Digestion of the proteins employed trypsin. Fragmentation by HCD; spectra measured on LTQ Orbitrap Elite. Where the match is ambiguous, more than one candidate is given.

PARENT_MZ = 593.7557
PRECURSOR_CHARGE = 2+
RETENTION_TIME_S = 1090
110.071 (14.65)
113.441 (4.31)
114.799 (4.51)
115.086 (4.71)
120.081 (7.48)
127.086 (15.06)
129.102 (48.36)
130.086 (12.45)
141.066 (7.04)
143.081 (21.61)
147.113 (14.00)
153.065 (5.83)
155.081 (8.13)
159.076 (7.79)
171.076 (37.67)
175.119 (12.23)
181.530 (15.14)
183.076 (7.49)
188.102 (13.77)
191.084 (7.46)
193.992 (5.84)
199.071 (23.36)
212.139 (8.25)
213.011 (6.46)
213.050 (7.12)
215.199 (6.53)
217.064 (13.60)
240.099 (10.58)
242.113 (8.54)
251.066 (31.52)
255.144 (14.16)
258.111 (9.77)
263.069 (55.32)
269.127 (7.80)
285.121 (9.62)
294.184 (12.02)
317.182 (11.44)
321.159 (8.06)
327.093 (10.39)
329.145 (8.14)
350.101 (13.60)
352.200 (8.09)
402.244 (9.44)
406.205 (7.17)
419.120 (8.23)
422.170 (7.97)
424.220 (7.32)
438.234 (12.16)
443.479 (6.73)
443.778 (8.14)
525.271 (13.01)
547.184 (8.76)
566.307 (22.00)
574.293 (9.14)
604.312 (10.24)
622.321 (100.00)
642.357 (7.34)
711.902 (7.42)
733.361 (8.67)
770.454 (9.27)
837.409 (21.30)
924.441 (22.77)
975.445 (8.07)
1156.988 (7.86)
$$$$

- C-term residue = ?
  It is lysine (K).

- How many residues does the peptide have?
  It has 11 residues.

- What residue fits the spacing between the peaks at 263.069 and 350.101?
  A gap of 87.032 fits serine (S), residue mass 87.032.

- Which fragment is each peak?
  147.113 -> y1 +K, 294.184 -> y2 +F, 438.234 -> y4 +GS, 525.271 -> y5 +S, 622.321 -> y6 +P, 837.409 -> y8 +SQ, 924.441 -> y9 +S, 263.069 -> b2 +M[Oxidation]D, 350.101 -> b3 +S, 129.102 -> y1-H2O, 130.086 -> y1-NH3, 604.312 -> y6-H2O, 199.071 -> b2-CH4SO, 419.120 -> b4-H2O, 547.184 -> b5-H2O, 242.113 -> int(PSG), 329.145 -> int(PSGS), 120.081 -> F immonium

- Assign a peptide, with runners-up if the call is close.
  - M[Oxidation]DSSQPSGSFK | 0.99

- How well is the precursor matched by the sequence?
  We calculate m/z 593.7559, so the error is -0.3 ppm.

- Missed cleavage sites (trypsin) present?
  No.

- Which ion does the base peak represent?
  The ion at m/z 622.321 is y6, corresponding to the last 6 residues (PSGSFK), charge 1+.